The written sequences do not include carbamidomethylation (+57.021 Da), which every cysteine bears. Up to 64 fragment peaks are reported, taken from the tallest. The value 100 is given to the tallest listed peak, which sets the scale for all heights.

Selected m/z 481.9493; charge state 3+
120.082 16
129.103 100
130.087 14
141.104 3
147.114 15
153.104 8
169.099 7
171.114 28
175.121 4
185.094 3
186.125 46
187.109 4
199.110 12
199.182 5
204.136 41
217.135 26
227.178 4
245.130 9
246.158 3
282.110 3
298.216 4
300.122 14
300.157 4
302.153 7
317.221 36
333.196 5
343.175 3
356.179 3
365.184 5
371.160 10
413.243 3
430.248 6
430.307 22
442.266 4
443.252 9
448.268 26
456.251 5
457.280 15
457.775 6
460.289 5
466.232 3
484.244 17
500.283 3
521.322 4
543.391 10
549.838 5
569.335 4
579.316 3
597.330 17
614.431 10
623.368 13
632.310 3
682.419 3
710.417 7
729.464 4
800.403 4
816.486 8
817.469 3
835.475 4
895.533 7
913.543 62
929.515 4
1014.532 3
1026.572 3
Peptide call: TPFGKPSDALILGK, 99%
Modifications: none; Formula: C67H110N16O19; Monoisotopic mass: 1442.8133 Da; Mass error: +8.8 ppm; Bonds covered: 12 of 13; Stretches of unproven order: T1-P2
Peaks accounted for:
m/z 129.103: y1-H2O
m/z 913.543: y9
m/z 186.125: y2-H2O
m/z 204.136: y2
m/z 317.221: y3
m/z 171.114: a2
m/z 217.135: int(PF-CO)
m/z 448.268: y9-H2O^2
m/z 430.307: y4
m/z 484.244: int(PSDAL)
m/z 597.330: int(PSDALI)
m/z 120.082: Imm-F
m/z 457.280: y9^2
m/z 147.114: y1
m/z 300.122: int(PSD)
m/z 130.087: y1-NH3
m/z 623.368: y12^2
m/z 199.110: b2
m/z 543.391: y5
m/z 371.160: int(PSDA)
m/z 614.431: y6
m/z 245.130: int(PF)
m/z 816.486: y8
m/z 895.533: y9-H2O
m/z 302.153: int(PFG)
m/z 430.248: int(PFGK)
m/z 549.838: y11^2
m/z 333.196: int(FGK)
m/z 199.182: int(LI-CO)
m/z 521.322: y10^2
m/z 729.464: y7
m/z 227.178: int(LI)
m/z 187.109: y2-NH3
m/z 300.157: int(DAL)
m/z 298.216: int(ALI)
m/z 1014.532: b10
m/z 185.094: int(PS)
m/z 282.110: int(PSD-H2O)
m/z 413.243: int(DALI)

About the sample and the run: This sample is of Homo sapiens origin. Spectra were acquired by HCD fragmentation.